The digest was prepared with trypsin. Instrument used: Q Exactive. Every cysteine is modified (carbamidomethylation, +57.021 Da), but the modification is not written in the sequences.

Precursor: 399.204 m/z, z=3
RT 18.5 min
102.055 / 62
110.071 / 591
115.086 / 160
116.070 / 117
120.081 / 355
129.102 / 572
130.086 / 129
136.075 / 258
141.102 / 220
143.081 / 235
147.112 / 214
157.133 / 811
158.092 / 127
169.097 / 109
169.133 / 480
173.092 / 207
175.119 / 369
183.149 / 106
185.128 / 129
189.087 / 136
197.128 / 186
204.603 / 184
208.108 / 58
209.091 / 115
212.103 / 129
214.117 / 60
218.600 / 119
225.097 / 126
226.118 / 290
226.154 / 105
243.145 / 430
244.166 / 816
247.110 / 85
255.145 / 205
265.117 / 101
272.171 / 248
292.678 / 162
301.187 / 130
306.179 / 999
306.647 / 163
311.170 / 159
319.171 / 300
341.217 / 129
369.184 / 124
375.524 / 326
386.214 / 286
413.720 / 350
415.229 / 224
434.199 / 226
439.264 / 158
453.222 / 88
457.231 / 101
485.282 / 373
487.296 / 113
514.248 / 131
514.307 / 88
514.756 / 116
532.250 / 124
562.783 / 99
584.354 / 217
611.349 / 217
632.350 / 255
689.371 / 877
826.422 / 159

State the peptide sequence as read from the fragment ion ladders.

The uncharged mass of the precursor at m/z 399.204 (3+) is 1194.590 Da.

From a start of water plus a proton (19.018), the y ions read from the C-terminal end:
y1 175.119: +156.101 = R
y2 272.171: +97.052 = P
y3 386.214: +114.043 = N
y4 485.282: +99.068 = V
y5 632.350: +147.068 = F
y6 689.371: +57.021 = G
y7 826.422: +137.051 = H
MH+ minus the last y ion: 369.18 = a gap of unknown composition

Sequence with mass gaps: [369.18 Da]HGFVNPR.

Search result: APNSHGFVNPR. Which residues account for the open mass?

Gap 369.18 -> APNS (369.165)
Calculated mass 1194.589 Da; observed 1194.590 Da.

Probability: 0.99
Explained peaks:
  689.371 y6
  110.071 imm. H
  243.145 y4^2
  485.282 y4
  175.119 y1
  120.081 imm. F
  413.720 y7^2
  375.524 y10^3
  386.214 y3
  632.350 y5
  272.171 y2
  141.102 a2
  255.145 a3
  311.170 internal VNP
  826.422 y7
  158.092 y1-17
  369.184 y3-17
  169.097 b2
  457.231 y8^2
  562.783 y10^2